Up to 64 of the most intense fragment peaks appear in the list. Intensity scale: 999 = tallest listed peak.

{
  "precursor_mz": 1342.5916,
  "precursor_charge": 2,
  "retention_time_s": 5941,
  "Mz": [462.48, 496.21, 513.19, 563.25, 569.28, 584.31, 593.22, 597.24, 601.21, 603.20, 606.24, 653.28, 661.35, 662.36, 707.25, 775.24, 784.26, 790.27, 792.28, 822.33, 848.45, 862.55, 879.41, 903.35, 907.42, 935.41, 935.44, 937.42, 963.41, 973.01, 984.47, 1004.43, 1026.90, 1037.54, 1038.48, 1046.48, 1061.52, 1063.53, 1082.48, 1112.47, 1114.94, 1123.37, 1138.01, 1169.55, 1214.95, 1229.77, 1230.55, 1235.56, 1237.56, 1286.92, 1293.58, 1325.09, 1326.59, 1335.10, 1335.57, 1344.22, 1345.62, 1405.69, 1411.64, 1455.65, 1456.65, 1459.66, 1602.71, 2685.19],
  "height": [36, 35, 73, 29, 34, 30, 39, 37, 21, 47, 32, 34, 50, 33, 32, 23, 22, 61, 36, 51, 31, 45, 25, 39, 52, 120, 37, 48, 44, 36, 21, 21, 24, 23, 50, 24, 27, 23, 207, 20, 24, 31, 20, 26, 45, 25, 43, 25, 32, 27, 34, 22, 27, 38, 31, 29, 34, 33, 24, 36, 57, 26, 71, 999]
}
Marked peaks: 1455.65 (y12), 1602.71 (y13 +F), 496.21 (b5), 822.33 (b8 +DNP), 935.41 (b9 +I), 1082.48 (b10 +F), 1326.59 (b12 +FP), 1038.48 (y8-NH3), 593.22 (b6-H2O), 907.42 (a9), 1456.65 (y12 13C)
Candidates:
1) [-17.0265]-QTPADDNPIFFPTDSEYDWLMAK	90%
PTMs: cyclisation to pyroglutamate on the N-terminus
Chemical formula: C123H170N26O40S
Calculated monoisotopic mass: 2683.1788 Da
Bonds covered: 6 of 22
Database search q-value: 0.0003
Measured neutral mass: 2683.169 Da

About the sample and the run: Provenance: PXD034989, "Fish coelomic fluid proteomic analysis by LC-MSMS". Protease: trypsin. Source instrument: timsTOF Pro.